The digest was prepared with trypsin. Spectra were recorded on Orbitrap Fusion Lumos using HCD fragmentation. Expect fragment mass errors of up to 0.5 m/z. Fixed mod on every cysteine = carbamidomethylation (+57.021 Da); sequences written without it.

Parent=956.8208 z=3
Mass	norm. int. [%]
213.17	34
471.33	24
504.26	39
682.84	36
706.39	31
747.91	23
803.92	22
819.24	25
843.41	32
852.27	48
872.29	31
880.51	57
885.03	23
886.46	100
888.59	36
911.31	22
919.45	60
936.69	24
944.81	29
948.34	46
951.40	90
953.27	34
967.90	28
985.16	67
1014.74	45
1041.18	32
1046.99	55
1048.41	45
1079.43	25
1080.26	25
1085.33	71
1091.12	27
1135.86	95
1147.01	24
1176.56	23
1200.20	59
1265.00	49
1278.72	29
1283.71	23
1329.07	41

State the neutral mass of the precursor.
The expression (m/z − 1.00728) × 3 evaluates to 2867.441 Da.

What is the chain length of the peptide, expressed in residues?
It has 25 residues.

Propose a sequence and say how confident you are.
  LVEEKTSLFTNLESTKTQLSDAEER: confident

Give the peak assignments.
ion	m/z
b2	213.17
b4	471.33
y4	504.26
y12++	682.84
y6	706.39
y14++	803.92
y7	819.24
y22+++	843.41
y23+++	886.46
b16++ or y16++	911.31
y24+++	919.45
y17++	985.16
y9	1048.41
y19++	1085.33
y20++	1135.86
y10	1176.56
y23++	1329.07

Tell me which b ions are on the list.
b2 and b4.

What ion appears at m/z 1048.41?
m/z 1048.41 is assigned as y9, that is, the last 9 residues (TQLSDAEER), charge 1+.

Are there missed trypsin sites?
2 altogether: after K5 and K16.